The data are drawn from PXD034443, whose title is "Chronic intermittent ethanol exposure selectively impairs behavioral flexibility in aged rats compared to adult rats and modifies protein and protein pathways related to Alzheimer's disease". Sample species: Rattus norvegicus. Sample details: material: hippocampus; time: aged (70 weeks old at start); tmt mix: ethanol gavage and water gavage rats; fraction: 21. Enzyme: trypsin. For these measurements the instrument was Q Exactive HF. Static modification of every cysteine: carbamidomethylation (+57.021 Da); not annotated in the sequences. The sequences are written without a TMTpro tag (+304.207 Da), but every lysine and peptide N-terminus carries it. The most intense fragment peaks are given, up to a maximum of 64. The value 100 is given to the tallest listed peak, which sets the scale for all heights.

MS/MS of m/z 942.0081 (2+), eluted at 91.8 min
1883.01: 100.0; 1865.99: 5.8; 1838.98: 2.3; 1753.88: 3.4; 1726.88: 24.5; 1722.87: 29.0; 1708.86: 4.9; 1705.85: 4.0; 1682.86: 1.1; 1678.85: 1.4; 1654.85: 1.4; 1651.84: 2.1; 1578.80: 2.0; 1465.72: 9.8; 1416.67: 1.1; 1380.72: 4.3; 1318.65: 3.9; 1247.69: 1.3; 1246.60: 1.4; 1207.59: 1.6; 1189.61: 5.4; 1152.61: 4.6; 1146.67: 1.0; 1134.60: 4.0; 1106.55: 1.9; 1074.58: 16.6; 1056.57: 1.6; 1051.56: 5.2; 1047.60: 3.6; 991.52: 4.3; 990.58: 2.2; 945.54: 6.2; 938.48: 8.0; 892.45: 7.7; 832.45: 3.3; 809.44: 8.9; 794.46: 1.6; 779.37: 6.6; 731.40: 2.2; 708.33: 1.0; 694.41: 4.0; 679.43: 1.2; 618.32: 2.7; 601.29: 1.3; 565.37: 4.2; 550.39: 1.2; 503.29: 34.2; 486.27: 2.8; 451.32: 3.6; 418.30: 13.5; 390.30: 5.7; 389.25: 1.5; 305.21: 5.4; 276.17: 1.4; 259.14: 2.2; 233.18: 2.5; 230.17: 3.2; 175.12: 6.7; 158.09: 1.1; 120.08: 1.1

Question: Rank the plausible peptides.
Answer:
#1 LFEDELTLDNLTR | 99%

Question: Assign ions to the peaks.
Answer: 120.08: immonium F; 158.09: y1-NH3; 175.12: y1; 259.14: y2-NH3; 276.17: y2; 305.21: whole tag; 389.25: y3; 390.30: a1; 418.30: b1; 486.27: y4-NH3; 503.29: y4; 565.37: b2; 601.29: y5-NH3; 618.32: y5; 694.41: b3; 731.40: y6; 809.44: b4; 832.45: y7; 938.48: b5; 945.54: y8; 1051.56: b6; 1056.57: y9-H2O; 1074.58: y9; 1134.60: b7-H2O; 1152.61: b7; 1189.61: y10; 1247.69: b8-H2O; 1318.65: y11; 1380.72: b9; 1465.72: y12; 1883.01: precursor

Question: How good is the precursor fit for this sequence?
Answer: The theoretical m/z is 942.0077, which gives an error of +0.4 ppm.

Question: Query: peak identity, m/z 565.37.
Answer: Identity of m/z 565.37: b2 - the first 2 residues (LF), charge 1+.

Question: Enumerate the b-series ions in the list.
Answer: b1, b2, b3, b4, b5, b6, b7 and b9.